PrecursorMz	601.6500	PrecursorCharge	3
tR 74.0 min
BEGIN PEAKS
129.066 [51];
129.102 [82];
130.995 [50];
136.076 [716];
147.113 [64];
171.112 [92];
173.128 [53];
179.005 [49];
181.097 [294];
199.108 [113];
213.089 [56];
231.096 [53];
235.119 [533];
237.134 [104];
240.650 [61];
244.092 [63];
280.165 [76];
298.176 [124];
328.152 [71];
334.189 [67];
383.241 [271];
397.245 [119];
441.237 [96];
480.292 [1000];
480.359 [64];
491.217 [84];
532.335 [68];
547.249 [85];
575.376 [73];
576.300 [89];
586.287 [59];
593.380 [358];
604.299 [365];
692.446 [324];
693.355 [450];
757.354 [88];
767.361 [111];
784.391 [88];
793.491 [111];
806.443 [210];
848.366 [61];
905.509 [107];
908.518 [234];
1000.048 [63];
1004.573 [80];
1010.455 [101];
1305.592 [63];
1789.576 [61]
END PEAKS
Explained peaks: {"y1 +K": 147.11, "y3 +HV": 383.24, "y4 +P": 480.29, "y4++": 240.65, "y5 +L": 593.38, "y6 +V": 692.45, "y7 +T": 793.49, "y7++": 397.25, "y8 +D": 908.52, "b4": 491.22, "b5 +I": 604.30, "b6 +Y": 767.36, "b8 +QD": 1010.46, "y1-H2O": 129.10, "b5-H2O": 586.29, "a5": 576.30, "int. PT-CO": 171.11, "int. PT-H2O": 181.10, "int. PT": 199.11, "int. TE-H2O": 213.09, "int. TE": 231.10, "int. PH": 235.12, "int. HV": 237.13, "int. QD": 244.09, "int. PTE": 328.15, "int. PHV": 334.19, "int. PTEI": 441.24, "Imm-Y": 136.08}
Peptide: YPTEIYQDTVLPHVK (99%)
Mods: none
Chemical formula: C84H127N19O25
Mass error: +1.7 ppm
Intensity explained: 74%
Protein match: Amidophosphoribosyltransferase (purF, P00497)
Position in protein: 456-470
Organism: Bacillus subtilis
Neutral mass: 1801.928 Da

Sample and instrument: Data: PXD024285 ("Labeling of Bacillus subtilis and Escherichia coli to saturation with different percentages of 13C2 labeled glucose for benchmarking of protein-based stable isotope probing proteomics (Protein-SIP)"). Species listed for the study: Escherichia coli and Bacillus subtilis subsp. subtilis 6051-HGW. Benchmark for protein-based stable isotope probing: Escherichia coli and Bacillus subtilis pure cultures were grown to saturation labeling with glucose in which 0 to 10% was replaced by single-carbon labeled 13C2 glucose (eight levels, triplicate cultures). Proteomes were measured to test algorithms estimating 13C content of peptides. Cell pellets lysed in SDS/DTT buffer at 95 °C, FASP tryptic digestion; 400-800 ng peptides on C18 precolumn and 50 cm PepMap C18 column, 140 min gradient, Q Exactive Plus, MS1 resolution 70,000, data-dependent MS/MS. The sample: strain: ATCC 6051; material: cells; medium: Bacillus minimal medium with glucose; treatment: glucose-2-13C labeling; dose: 0% 13C2 glucose (natural abundance). Proteolysis was carried out with trypsin. Instrument: Q Exactive Plus; fragmentation: HCD.